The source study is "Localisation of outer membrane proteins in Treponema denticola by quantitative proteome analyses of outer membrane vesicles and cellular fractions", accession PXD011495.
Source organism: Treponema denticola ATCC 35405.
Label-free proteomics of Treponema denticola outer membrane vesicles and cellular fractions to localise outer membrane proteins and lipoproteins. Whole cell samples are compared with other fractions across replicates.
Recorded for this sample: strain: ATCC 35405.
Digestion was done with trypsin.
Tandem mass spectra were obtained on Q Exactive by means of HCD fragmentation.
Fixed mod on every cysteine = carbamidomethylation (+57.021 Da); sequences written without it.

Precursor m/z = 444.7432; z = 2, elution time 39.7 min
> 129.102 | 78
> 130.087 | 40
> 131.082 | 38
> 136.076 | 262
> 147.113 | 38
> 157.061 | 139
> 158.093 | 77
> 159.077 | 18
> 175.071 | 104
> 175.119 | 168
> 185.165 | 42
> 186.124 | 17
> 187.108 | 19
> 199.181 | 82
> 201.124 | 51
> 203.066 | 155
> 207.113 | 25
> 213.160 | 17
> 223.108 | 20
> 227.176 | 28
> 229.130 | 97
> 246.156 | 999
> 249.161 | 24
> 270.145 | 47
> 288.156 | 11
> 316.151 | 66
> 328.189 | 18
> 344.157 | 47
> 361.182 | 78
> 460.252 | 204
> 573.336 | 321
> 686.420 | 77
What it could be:
1) SDIIVDAR: 0.99
Formula: C37H65N11O14; Bond coverage: 6 of 7; Observed mass: 887.472 Da; Order not shown by the fragments: S1-D2
Labelled peaks:
mz,ion
175.119,y1+ +R
246.156,y2+ +A
361.182,y3+ +D
460.252,y4+ +V
573.336,y5+ +I
686.420,y6+ +I
203.066,b2+ +SD
316.151,b3+ +I
158.093,y1-NH3+
229.130,y2-NH3+
344.157,y3-NH3+
175.071,a2+
288.156,a3+
185.165,IV-CO internal
199.181,II-CO internal
213.160,IV internal
227.176,II internal
328.189,IVD internal